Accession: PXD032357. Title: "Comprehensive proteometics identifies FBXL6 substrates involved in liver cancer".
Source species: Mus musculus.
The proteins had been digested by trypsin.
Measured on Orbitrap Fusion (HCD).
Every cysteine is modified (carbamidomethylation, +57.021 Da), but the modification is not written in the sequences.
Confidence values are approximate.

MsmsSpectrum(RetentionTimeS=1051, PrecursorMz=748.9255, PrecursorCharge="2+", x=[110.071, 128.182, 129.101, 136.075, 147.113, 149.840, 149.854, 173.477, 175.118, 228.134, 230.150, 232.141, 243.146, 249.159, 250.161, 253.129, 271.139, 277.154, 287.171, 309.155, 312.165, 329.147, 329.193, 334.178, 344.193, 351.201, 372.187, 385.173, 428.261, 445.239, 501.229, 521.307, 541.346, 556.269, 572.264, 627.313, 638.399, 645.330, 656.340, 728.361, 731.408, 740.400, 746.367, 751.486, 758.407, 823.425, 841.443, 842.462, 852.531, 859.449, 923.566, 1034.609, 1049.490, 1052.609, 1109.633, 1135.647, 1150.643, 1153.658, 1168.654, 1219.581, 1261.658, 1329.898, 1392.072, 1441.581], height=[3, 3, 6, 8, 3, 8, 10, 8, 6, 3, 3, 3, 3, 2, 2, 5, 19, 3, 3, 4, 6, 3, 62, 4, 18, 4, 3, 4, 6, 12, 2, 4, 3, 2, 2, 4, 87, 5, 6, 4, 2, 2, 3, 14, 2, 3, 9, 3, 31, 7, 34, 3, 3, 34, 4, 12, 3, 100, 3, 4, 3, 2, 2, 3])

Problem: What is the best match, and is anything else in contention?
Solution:
  TK(gg)TEATIPLVPGR: 0.99

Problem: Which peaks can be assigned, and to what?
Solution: 175.118 -> y1, 232.141 -> y2, 312.165 -> y3-NH3, 329.193 -> y3, 344.193 -> b2, 428.261 -> y4, 445.239 -> b3, 541.346 -> y5, 556.269 -> b4-H2O, 627.313 -> b5-H2O, 638.399 -> y6, 728.361 -> b6-H2O, 746.367 -> b6, 751.486 -> y7, 841.443 -> b7-H2O, 852.531 -> y8, 859.449 -> b7, 923.566 -> y9, 1034.609 -> y10-H2O, 1052.609 -> y10, 1135.647 -> y11-H2O, 1150.643 -> b10-H2O, 1153.658 -> y11, 1168.654 -> b10

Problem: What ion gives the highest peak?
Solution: m/z 1153.658 is labelled y11, which refers to the last 11 residues (TEATIPLVPGR), charge 1+.

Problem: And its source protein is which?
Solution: NEDD4 family-interacting protein 1 (Ndfip1, Q8R0W6), residues 82 to 94.

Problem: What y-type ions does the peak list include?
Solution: y1, y2, y3, y4, y5, y6, y7, y8, y9, y10 and y11.